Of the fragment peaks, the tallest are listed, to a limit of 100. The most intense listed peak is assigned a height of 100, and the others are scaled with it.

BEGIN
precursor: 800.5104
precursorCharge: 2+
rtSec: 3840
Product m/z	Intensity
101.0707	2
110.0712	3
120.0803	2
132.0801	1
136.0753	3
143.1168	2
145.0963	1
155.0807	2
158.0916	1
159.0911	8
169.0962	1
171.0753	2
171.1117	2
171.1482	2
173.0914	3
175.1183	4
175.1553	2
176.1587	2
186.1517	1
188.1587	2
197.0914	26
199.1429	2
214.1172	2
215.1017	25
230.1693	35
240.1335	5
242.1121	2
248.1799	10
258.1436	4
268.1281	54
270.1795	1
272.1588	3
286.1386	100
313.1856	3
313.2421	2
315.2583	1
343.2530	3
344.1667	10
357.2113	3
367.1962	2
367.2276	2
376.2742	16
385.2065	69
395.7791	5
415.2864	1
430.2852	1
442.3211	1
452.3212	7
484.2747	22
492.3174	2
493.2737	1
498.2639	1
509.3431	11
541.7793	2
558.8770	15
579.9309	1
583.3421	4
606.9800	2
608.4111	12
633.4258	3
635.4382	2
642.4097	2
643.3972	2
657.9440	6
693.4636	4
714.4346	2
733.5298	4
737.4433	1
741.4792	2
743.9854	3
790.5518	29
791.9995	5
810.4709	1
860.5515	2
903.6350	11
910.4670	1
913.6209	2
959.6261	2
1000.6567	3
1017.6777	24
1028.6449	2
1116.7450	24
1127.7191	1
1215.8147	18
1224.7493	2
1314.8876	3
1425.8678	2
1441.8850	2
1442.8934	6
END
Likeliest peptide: [+42.0106]-ATAVVVNIGK[+229.1629]K[+229.1629]
Chance of being right: 99%
Modified residues: acetylation on the N-terminus, a TMT 6/10/11-plex tag on K10 and a TMT 6/10/11-plex tag on K11
Formula: C67[13C]8H132N16[15N]2O19
Calculated mass: 1599.0125 Da
Precursor mass error: -3.9 ppm
Intensity explained: 82%
Cleavages seen: 10 of 10
Observed mass: 1599.006 Da
Order taken from the database: none
Ion assignments: internal AV-CO 143.1168, internal TA-CO 145.0963, internal TA-H2O 155.0807, internal AV 171.1117, internal VV-CO 171.1482, internal TA 173.0914, b(2)-H2O 197.0914, internal VV 199.1429, internal VN 214.1172, b(2) 215.1017, whole tag 230.1693, a(3) 258.1436, b(3)-H2O 268.1281, internal AVV 270.1795, internal TAV 272.1588, b(3) 286.1386, internal VVN 313.1856, a(4) 357.2113, b(4)-H2O 367.1962, y(1) 376.2742, b(4) 385.2065, internal GK[+229.1629] 415.2864, b(5) 484.2747, y(5)^2 509.3431, y(6)^2 558.8770, b(6) 583.3421, y(7)^2 608.4111, internal NIGK[+229.1629] 642.4097, y(8)^2 657.9440, y(9)^2 693.4636, y(2) 733.5298, y(10)^2 743.9854, y(3) 790.5518, precursor-NH3^2 791.9995, b(8) 810.4709, y(4) 903.6350, y(5)-NH3 1000.6567, y(5) 1017.6777, y(6) 1116.7450, y(7) 1215.8147, b(10) 1224.7493, y(8) 1314.8876

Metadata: Sampled organism(s): Mus musculus. Recorded for this sample: material: CD4+ T cell blasts; extract: streptavidin affinity purification; mixed: p110δ-AviTag vs control pull-down, unstimulated vs TCR-stimulated. Digestion of the proteins employed trypsin. Fragmentation was carried out by HCD, with Q Exactive Plus as the instrument.